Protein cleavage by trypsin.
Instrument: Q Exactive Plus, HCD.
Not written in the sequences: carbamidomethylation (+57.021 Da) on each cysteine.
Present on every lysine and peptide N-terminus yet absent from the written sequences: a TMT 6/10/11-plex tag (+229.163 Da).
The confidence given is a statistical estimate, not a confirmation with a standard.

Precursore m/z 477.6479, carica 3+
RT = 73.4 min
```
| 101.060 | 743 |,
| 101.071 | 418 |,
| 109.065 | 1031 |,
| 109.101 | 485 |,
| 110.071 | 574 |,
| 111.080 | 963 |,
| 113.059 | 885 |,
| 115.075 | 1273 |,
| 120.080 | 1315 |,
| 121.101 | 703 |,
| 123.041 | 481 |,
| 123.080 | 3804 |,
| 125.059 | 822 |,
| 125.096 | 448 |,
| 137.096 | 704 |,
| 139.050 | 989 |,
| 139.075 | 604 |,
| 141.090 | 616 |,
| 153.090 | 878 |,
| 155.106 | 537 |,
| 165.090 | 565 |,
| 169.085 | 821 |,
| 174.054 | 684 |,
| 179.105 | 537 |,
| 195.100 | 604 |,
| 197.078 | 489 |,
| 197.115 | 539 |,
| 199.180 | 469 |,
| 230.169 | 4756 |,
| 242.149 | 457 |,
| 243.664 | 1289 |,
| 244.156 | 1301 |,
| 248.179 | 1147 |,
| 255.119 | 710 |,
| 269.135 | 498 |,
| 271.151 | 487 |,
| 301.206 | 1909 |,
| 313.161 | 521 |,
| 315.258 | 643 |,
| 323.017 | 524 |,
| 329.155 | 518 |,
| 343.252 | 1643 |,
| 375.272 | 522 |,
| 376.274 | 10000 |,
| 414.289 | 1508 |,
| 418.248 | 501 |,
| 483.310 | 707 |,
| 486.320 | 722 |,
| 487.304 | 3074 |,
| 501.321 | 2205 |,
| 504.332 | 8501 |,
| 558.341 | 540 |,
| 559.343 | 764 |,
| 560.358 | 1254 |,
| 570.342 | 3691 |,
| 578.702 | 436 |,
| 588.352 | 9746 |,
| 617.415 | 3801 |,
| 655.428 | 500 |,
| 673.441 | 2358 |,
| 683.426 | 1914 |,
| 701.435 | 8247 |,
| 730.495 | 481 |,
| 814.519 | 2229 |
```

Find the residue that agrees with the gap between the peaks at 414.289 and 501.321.
The two peaks differ by 87.032; this matches serine (S), residue mass 87.032.

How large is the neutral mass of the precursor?
Take the m/z, subtract 1.00728, multiply what remains by 3, and you get 1429.922 Da.

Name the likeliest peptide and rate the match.
ALSSLLLQK [almost certain]

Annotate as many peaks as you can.
* 101.071 = imm. Q
* 230.169 = intact tag
* 242.149 = internal-LQ
* 244.156 = y2-17^2
* 301.206 = b1
* 376.274 = y1
* 414.289 = b2
* 483.310 = b3-18
* 486.320 = y2-18
* 487.304 = y2-17
* 501.321 = b3
* 504.332 = y2
* 560.358 = a4
* 570.342 = b4-18
* 588.352 = b4
* 617.415 = y3
* 673.441 = a5
* 683.426 = b5-18
* 701.435 = b5
* 730.495 = y4
* 814.519 = b6

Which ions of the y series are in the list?
y1, y2, y3 and y4.

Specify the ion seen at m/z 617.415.
The signal at m/z 617.415 is annotated y3: the last 3 residues (LQK), charge 1+.